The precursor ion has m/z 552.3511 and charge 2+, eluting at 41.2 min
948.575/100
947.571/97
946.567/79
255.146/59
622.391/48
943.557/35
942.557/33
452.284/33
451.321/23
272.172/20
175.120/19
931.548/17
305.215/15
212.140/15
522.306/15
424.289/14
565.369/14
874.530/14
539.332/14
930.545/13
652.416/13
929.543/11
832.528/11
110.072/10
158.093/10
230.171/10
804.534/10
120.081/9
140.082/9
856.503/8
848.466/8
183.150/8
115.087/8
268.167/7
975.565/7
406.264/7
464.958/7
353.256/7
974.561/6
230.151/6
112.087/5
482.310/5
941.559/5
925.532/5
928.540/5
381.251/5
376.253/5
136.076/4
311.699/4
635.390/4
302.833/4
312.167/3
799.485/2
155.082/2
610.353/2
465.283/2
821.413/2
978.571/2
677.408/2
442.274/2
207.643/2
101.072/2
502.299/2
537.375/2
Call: [TMTpro]-FIGPLPR
Probability: 99%
Molecular formula: C47[13C]7H87N11[15N]2O11 | Theoretical neutral mass: 1102.6824 Da | Explained intensity: 36% | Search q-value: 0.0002 | Protein: Ubiquitin carboxyl-terminal hydrolase 47 (Usp47, Q8BY87) | Location: 153-159 | Residues the ladder does not order: P4-L5
Fragment matches: 112.09 imm. R-NH3; 120.08 imm. F; 158.09 y1-NH3; 175.12 y1; 255.15 y2-NH3; 268.17 internal-IGP; 272.17 y2; 305.22 tag ion; 381.25 internal-IGPL; 424.29 a1; 452.28 b1; 465.28 y4-NH3; 482.31 y4; 522.31 y5-NH3; 537.38 a2; 539.33 y5; 565.37 b2; 622.39 b3; 635.39 y6-NH3; 652.42 y6; 804.53 a5; 832.53 b5

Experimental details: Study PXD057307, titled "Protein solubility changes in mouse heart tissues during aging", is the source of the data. Biological source: Mus musculus. Conditions of this sample: material: heart tissue; fraction: 31. The protease used was trypsin. Spectra from Q Exactive HF, fragmentation method HCD.